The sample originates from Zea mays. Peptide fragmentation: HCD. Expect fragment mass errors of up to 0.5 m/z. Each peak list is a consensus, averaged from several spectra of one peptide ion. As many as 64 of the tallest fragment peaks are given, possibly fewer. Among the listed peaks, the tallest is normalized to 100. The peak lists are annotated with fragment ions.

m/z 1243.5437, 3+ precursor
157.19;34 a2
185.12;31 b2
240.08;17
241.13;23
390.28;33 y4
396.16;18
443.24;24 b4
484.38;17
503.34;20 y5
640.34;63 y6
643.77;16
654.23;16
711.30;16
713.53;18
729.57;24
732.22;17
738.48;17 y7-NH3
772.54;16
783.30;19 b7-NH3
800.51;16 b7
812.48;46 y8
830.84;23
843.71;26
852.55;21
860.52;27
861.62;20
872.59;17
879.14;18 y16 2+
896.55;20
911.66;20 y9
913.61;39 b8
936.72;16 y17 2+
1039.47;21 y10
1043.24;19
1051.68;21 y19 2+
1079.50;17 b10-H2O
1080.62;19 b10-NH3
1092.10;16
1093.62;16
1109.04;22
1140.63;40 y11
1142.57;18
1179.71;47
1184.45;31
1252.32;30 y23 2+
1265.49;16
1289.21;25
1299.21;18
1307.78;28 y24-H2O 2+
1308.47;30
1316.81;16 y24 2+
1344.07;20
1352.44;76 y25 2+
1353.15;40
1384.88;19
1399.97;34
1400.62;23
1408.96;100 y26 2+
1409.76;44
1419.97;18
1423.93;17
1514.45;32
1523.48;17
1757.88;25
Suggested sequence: ALEEQDNILAENGDDDDDDKEEDTQVGDHLSGVK
Reliability: 99%
Mods: none; Formula: C150H234N42O69; Theoretical neutral mass: 3727.6093 Da